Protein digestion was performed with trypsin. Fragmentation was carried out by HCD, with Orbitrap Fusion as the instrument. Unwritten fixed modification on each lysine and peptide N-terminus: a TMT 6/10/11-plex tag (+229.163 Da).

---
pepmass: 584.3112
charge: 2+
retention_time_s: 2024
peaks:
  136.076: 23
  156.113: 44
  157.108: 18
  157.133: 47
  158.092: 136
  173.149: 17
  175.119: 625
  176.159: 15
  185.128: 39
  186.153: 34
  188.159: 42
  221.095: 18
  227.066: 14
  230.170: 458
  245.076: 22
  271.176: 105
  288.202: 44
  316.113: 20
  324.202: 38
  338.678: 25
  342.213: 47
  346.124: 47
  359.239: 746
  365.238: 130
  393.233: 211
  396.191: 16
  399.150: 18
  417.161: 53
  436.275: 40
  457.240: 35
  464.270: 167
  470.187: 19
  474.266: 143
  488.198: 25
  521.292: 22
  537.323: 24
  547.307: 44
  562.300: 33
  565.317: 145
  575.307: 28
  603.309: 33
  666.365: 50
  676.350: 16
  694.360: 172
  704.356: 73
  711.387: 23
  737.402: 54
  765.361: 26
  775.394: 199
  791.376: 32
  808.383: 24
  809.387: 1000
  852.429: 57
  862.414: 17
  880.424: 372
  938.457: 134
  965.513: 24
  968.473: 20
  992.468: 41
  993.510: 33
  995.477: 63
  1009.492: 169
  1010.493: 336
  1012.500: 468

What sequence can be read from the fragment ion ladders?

Precursor record: m/z 584.3112 | charge 2+ | neutral mass 1166.608 Da.

Take water plus a proton (19.018) as the start and read the y series from the C-terminus:
y1 175.119: +156.101 = R
y2 288.202: +113.083 = L/I
y3 359.239: +71.037 = A
y4 474.266: +115.027 = D
y5 603.309: +129.043 = E
y6 704.356: +101.047 = T
y7 775.394: +71.038 = A
Interval from the last y ion to the full peptide (MH+): 392.22 = Y with the terminal +229.16

b series from the N-terminal end, starting value H+ (1.007):
b1 393.233: +392.226 = Y with the terminal +229.16
b2 464.270: +71.037 = A
b3 565.317: +101.047 = T
b4 694.360: +129.043 = E
b5 809.387: +115.027 = D
b6 880.424: +71.037 = A
b7 993.510: +113.086 = L/I
From the end of the b ladder to the whole peptide (MH+, less water): 156.09 = R

The match is YATEDALR (calculated mass 1166.613 Da). Telling L from I takes more than these masses.

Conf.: almost certain
Annotated peaks: b5 at 809.387; y3 at 359.239; y1 at 175.119; whole tag at 230.170; b6 at 880.424; b1 at 393.233; y7 at 775.394; b4 at 694.360; b2 at 464.270; b3 at 565.317; y4 at 474.266; y1-NH3 at 158.092; a1 at 365.238; y2-NH3 at 271.176; y6 at 704.356; a6 at 852.429; int ATED at 417.161; a4 at 666.365; int AL-CO at 157.133; y3-NH3 at 342.213; int TED at 346.124; b3-H2O at 547.307; y2 at 288.202; a2 at 436.275; int AL at 185.128; y4-NH3 at 457.240; b7 at 993.510; y5 at 603.309; b5-H2O at 791.376; p-H2O 2+ at 575.307; a3 at 537.323; a7 at 965.513; Y immonium at 136.076; int ED at 245.076; int EDA at 316.113; y1-H2O at 157.108; b6-H2O at 862.414; b4-H2O at 676.350; int ED-H2O at 227.066